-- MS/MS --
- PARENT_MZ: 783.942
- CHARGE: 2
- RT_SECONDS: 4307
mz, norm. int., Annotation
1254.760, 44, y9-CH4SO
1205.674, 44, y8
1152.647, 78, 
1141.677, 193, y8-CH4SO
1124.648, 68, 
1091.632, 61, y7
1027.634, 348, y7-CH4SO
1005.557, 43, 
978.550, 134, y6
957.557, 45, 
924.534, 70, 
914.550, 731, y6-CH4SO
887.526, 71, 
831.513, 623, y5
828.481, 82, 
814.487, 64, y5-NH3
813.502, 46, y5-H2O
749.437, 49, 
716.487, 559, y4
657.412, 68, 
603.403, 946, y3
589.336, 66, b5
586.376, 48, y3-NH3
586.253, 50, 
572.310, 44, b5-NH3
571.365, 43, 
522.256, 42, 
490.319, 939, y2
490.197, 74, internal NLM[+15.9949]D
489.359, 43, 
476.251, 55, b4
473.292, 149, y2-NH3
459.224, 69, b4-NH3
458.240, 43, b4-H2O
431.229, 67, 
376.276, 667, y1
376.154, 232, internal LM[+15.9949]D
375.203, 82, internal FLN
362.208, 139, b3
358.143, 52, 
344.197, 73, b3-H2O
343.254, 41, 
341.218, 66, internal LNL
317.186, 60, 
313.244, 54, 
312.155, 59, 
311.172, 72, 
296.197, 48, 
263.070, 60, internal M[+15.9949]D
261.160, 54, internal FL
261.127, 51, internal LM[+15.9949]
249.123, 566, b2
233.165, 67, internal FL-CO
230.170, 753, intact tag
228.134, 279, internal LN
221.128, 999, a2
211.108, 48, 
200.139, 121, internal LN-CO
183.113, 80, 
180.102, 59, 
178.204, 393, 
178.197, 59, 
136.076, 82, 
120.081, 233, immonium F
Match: TFLNLM[+15.9949]DLLNK[+229.1629]
Conf.: very high
Modifications: oxidation on M6 and a TMT 6/10/11-plex tag on K11; Monoisotopic mass: 1565.8690 Da; Matched intensity: 83%; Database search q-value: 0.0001; Source protein: Cytochrome P450 2C44 (Cyp2c23, E9Q5K4); Protein positions: 197-207; Order not fixed by the main ion series: T1-F2

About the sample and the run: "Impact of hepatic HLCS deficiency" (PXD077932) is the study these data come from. Derived from Mus musculus. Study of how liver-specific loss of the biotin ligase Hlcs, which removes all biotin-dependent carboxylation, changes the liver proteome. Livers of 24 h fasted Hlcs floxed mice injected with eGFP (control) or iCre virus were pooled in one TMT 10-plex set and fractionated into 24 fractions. Experimental condition: run type: fraction series; material: liver; genotype: Hlcs floxed; time: 24 h fasted; tmt mix: eGFP-injected control and iCre-injected Hlcs liver knockout; fraction: 11. Digestion: trypsin. The instrument in this experiment was Orbitrap Fusion Lumos; ions were fragmented by HCD.